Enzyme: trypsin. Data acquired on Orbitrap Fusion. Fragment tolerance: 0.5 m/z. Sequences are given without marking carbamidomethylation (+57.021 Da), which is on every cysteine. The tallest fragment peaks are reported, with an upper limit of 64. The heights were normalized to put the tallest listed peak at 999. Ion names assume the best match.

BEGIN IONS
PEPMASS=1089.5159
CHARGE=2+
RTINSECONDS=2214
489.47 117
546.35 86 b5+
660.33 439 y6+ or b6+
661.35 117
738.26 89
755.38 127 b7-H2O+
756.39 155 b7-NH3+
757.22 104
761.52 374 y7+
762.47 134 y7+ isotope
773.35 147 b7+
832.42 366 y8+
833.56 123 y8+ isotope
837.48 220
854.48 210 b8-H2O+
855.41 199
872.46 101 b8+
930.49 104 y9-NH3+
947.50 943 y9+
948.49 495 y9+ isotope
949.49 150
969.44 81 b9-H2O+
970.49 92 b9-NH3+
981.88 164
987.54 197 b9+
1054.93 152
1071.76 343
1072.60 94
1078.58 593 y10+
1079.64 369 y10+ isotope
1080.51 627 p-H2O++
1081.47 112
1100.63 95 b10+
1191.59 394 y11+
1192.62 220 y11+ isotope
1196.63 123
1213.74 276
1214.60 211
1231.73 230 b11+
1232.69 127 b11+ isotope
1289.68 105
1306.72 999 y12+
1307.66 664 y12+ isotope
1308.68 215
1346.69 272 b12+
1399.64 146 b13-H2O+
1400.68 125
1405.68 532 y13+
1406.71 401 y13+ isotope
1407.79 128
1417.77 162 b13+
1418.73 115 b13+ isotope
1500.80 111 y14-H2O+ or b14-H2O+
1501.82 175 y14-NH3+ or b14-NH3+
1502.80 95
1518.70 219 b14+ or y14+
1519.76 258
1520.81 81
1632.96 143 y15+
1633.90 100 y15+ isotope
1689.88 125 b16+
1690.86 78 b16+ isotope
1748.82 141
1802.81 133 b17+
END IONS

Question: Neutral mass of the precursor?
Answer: 2177.017 Da, found by subtracting 1.00728 from the m/z and multiplying the difference by 2.

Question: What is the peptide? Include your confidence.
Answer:
  SETIDNLVDLMDATGNLNDK [confident]

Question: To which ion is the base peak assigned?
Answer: The ion y12+ accounts for m/z 1306.72: the last 12 residues (DLMDATGNLNDK), charge 1+.

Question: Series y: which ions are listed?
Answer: y7, y8, y9, y10, y11, y12, y13 and y15.